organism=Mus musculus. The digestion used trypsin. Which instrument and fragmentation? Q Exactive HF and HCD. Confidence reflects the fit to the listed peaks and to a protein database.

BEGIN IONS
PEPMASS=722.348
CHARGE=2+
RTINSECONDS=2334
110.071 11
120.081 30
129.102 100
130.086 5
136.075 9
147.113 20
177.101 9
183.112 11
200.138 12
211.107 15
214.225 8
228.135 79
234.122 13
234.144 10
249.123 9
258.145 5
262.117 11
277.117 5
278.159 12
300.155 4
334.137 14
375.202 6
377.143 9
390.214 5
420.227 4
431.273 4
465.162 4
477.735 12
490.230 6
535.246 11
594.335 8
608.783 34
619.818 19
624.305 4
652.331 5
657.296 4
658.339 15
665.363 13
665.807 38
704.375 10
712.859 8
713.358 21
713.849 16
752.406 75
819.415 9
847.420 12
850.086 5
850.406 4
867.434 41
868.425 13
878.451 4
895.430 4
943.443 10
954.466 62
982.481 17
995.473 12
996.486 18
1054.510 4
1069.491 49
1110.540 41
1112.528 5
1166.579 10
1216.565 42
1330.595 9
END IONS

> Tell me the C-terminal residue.
Lysine (K).

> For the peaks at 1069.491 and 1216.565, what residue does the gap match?
Subtraction gives 147.074, which matches the residue mass of phenylalanine (F) (147.068).

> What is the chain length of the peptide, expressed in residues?
It contains 12 residues.

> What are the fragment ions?
129.102 is y1-18, 228.135 is b2, 752.406 is y6, 954.466 is y8, 1069.491 is y9, 1216.565 is y10, 867.434 is y7, 665.807 is y11(2+), 608.783 is y10(2+), 120.081 is F immonium, 147.113 is y1, 211.107 is b2-17, 665.363 is y5, 234.122 is int(NF-28), 200.138 is a2, 477.735 is y8(2+), 262.117 is int(NF), 535.246 is y9(2+), 1330.595 is y11, 136.075 is Y immonium, 377.143 is int(NFD), 594.335 is y4, 375.202 is b3, 490.230 is b4, 130.086 is y1-17, 258.145 is y2-17, 431.273 is y3, 465.162 is int(FDSN[+0.9840]), 657.296 is y11-17(2+), 850.406 is y7-17

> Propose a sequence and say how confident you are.
INFDSN[+0.9840]SAYRQK (very high)

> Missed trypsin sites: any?
Missed cleavages: 1; C-terminal to R10.

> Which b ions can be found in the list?
b2, b3 and b4.

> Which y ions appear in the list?
y1, y3, y4, y5, y6, y7, y8, y9, y10 and y11.

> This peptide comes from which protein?
Succinate--CoA ligase [ADP-forming] subunit beta, mitochondrial (Sucla2, Q9Z2I9), residues 275 to 286.